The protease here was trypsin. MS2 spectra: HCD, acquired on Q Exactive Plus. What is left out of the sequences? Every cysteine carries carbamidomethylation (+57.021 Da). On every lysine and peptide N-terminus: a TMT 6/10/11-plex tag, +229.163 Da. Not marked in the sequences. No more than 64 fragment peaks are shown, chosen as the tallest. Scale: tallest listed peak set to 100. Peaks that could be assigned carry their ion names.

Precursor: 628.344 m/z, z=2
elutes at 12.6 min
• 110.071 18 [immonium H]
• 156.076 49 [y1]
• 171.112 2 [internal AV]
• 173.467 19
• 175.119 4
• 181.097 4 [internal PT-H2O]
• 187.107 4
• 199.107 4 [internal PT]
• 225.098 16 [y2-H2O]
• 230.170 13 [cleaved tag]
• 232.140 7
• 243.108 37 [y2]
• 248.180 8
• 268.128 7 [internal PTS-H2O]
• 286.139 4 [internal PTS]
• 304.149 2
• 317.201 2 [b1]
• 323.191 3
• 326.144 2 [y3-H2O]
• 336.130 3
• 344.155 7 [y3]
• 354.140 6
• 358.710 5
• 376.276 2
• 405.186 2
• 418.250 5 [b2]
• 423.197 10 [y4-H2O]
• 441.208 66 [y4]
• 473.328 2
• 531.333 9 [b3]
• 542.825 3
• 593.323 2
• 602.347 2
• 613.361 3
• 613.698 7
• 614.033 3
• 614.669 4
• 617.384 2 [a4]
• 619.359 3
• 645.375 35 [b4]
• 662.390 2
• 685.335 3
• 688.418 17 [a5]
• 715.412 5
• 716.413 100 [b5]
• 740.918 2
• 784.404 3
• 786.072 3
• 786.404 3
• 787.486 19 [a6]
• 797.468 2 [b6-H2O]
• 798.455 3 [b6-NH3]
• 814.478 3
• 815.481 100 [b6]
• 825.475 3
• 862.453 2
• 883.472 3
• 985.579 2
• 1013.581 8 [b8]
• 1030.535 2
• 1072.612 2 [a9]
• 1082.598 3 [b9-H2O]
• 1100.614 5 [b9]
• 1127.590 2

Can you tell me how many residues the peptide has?
10 amino acid residues.

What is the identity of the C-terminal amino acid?
Histidine, i.e. H.

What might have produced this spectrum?
STLNAVPTSH
Confidence: 99%

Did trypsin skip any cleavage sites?
No.

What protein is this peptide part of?
Protein transport protein SEC24 (CTHT_0048450, G0SB06, Chaetomium thermophilum), residues 216 to 225.

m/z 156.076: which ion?
At m/z 156.076 the ion is y1, which denotes the last residue (H), charge 1+.

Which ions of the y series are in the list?
y1, y2, y3 and y4.